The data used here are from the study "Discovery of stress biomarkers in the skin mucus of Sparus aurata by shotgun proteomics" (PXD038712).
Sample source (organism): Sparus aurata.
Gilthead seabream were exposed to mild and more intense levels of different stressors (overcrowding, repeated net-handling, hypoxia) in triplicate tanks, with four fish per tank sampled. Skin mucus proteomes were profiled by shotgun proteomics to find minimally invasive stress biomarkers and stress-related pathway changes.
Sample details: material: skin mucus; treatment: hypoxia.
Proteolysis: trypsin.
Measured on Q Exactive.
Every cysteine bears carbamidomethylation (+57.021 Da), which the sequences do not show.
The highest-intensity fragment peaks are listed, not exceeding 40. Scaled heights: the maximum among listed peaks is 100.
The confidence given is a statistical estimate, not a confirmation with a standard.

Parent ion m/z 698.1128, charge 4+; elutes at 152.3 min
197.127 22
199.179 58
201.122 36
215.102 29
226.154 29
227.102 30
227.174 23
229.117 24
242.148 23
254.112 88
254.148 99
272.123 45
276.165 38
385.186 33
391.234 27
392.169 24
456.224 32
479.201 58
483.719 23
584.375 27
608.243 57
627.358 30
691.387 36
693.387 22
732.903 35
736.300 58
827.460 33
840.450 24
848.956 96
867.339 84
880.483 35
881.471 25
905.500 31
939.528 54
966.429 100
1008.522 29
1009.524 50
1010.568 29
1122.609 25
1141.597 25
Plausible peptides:
1. LIGQHLHGLGLNQTVDLLMQESGCR: 0.90
Chemical formula: C118H197N37O37S2
Matched intensity: 37%
Cleavages seen: 10 of 24
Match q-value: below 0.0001
Protein match: WD repeat-containing protein 26 (WDR26, A0A671WVT3)
Taxon: Sparus aurata
Fragment annotation: y3 392.169; y4 479.201; y5 608.243; y6 736.300; y7 867.339; b2 227.174; b12++ 627.358; b13++ 691.387; b16++ 848.956; b17++ 905.500; b14-H2O++ 732.903; b16-NH3++ 840.450; a2 199.179